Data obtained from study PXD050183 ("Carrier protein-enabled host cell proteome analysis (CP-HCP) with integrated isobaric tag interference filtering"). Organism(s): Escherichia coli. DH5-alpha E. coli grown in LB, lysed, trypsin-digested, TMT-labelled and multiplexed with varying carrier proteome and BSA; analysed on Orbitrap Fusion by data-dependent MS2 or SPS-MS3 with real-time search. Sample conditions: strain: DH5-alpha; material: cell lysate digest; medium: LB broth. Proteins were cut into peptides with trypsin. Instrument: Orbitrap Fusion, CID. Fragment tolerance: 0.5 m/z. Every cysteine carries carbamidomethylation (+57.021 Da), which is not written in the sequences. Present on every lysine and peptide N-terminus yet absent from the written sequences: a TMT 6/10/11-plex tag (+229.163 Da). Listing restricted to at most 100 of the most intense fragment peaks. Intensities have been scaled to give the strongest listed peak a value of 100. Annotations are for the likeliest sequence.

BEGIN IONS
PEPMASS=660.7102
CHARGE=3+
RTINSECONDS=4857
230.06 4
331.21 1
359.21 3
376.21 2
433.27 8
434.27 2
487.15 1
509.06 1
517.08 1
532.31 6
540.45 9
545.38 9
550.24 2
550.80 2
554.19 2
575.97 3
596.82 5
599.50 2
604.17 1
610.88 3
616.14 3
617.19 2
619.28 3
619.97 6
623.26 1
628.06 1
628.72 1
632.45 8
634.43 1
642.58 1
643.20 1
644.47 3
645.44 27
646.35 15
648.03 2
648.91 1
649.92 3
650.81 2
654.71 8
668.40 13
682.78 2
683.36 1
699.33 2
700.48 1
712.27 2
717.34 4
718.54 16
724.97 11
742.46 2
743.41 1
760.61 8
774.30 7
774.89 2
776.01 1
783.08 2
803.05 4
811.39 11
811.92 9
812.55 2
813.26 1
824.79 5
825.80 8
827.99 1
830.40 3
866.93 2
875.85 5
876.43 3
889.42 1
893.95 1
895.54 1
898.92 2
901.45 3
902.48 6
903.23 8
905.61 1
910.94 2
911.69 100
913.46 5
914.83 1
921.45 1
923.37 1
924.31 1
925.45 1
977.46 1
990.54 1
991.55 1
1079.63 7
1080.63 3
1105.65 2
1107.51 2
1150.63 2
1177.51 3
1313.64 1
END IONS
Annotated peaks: {"y1": 376.21, "y2": 433.27, "y3": 532.31, "y4": 645.44, "y8": 1079.63, "y8++": 540.45, "y9": 1150.63, "y9++": 575.97, "y10++": 632.45, "y12++": 718.54, "y14++": 811.39, "b3": 545.38, "b5": 717.34, "b6": 830.40, "b7": 901.45, "b11++": 668.40, "b12++": 724.97, "prec-H2O+++": 654.71, "y2 M+1": 434.27, "y4 M+1": 646.35, "y8 M+1": 1080.63}
Suggested sequence: EGEATLAPSLDLVGK with a sodium ion in place of a proton (+21.982 Da); the site is not settled
Match probability: 90%
Source protein: Alkyl hydroperoxide reductase C (ahpC, P0AE10) | Location: 172-186 | Taxon: Escherichia coli | Observed mass: 1979.109 Da